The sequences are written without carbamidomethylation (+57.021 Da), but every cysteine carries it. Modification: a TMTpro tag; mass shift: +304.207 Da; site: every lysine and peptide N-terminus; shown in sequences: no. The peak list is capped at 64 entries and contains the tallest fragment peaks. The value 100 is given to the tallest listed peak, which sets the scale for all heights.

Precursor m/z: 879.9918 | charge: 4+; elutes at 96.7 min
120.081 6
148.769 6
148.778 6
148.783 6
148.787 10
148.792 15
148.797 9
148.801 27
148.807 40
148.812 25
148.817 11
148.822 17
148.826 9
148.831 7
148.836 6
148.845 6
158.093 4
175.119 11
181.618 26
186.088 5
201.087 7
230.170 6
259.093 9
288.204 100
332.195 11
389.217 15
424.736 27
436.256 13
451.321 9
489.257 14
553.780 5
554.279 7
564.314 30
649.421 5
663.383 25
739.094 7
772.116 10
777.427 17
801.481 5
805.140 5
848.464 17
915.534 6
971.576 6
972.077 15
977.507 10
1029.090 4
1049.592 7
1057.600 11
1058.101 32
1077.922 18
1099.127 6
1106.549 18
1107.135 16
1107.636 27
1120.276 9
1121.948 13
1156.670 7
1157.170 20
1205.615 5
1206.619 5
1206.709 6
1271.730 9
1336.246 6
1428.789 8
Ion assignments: 175.119: y(1)+, 288.204: y(2)+, 971.576: y(15)++, 1029.090: y(16)++, 1057.600: y(17)++, 1107.135: y(18)++, 1156.670: y(19)++, 436.256: b(1)+, 564.314: b(2)+, 663.383: b(3)+, 777.427: b(4)+, 848.464: b(5)+, 977.507: b(6)+, 1106.549: b(7)+, 1205.615: b(8)+, 158.093: y(1)-NH3+, 1107.636: y(18)++ M+1, 1206.619: b(8)+ M+1
Rank 1: MQVNAEEVVVGDLVEIKGGDRVPADLR
Chance of being right: 0.99
Modified residues: only the fixed ones; Monoisotopic mass: 3515.9267 Da; Bond coverage: 14 of 26; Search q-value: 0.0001; Neutral mass: 3515.938 Da; Residues whose order the peaks leave open: L13-D25

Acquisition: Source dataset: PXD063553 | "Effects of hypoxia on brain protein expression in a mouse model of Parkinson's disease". The sample originates from Mus musculus. Sample details: strain: C57BL/6J; material: substantia nigra; extract: phosphopeptide enrichment (Fe-NTA); method: TMTpro multiplex, Orbitrap LC-MS/MS; mixed conditions: alpha-synuclein monomer or preformed fibril injection, normoxia (21% oxygen) or hypoxia (11% oxygen). Proteolysis: trypsin. Ion dissociation was performed by HCD.